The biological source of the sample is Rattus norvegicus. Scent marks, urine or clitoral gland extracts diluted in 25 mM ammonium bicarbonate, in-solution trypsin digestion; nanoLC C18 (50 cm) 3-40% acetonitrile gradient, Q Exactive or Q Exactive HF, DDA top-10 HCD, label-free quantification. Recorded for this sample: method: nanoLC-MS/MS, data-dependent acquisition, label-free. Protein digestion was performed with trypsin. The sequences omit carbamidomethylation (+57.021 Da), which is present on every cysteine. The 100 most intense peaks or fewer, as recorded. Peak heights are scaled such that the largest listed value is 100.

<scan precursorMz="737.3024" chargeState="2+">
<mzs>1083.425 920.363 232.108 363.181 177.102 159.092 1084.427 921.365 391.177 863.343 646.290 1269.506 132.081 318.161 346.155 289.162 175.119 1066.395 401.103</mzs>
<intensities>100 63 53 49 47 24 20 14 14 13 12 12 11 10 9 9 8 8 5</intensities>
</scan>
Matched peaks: no ion series assigned
Interpretation: no confident match
Observed mass: 1472.590 Da